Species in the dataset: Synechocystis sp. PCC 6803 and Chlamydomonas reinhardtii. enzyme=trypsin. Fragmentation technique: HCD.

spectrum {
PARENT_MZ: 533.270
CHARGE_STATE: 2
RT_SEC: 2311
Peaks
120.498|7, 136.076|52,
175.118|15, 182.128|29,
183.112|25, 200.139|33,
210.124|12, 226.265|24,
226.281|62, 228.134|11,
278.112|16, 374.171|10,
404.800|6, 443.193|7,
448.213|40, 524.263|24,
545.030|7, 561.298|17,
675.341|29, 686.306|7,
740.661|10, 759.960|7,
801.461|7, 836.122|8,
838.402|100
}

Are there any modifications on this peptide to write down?
No modification to report.

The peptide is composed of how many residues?
Residue count: 9.

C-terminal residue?
Arginine, i.e. R.

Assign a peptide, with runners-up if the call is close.
#1 QVYNISGER (secure)

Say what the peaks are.
- 838.40: y7
- 136.08: immonium Y
- 448.21: y4
- 200.14: a2
- 675.34: y6
- 524.26: parent-H2O++
- 561.30: y5
- 278.11: int. YN
- 175.12: y1
- 210.12: b2-H2O
- 228.13: b2
- 374.17: b3-NH3

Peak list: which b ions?
b2.

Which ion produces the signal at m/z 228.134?
Assignment for m/z 228.134: b2, i.e. the first 2 residues (QV), charge 1+.

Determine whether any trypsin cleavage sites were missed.
No, none.

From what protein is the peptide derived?
38 kDa ribosome-associated protein (Rap38, Q6Y682, Chlamydomonas reinhardtii), residues 275 to 283.